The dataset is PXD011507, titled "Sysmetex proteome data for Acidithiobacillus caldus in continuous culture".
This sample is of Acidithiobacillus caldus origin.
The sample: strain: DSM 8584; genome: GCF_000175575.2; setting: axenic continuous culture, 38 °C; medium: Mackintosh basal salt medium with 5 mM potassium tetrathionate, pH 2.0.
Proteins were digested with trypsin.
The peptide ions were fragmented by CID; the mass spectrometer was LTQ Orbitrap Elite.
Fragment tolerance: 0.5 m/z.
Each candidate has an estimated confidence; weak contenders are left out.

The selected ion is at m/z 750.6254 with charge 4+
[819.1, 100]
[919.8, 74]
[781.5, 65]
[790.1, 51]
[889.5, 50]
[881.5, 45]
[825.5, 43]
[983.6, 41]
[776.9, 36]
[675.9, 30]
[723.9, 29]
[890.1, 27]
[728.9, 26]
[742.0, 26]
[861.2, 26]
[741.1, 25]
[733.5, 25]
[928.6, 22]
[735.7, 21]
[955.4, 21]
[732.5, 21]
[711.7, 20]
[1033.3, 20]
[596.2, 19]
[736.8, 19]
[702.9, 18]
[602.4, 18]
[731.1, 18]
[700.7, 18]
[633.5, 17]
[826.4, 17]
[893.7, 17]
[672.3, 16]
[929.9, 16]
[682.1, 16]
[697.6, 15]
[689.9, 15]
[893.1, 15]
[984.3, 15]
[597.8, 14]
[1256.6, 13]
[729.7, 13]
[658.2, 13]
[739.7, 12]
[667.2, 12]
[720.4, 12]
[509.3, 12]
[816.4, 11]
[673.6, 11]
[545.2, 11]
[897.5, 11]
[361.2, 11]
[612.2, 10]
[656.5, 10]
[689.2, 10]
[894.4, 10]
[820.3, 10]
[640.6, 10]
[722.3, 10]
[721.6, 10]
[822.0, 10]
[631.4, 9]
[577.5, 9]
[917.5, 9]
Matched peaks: y10++ 597.8; y11++ +A 633.5; y12++ +L 689.9; y14++ +AE 790.1; y15++ +A 825.5; y16++ +A 861.2; y17++ +G 889.5; y18++ +M 955.4; y19++ +G 983.6; y20++ +V 1033.3; y25+++ 881.5; b14++ 675.9; b15++ +A 711.7; b9-H2O 917.5
Sequence: SGTLPTHQIVGMGAAAELAVQSMESDSRR (prob. 0.90)
PTMs: none
Calculated mass: 2998.4601 Da
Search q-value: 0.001
From protein: Cysteine desulfurase IscS (iscS, A0A1E7YX73)
Location: 258-286
Taxon: Acidithiobacillus caldus
Residues whose order the peaks leave open: S1-L4, P5-I9, A16-E17, V20-R29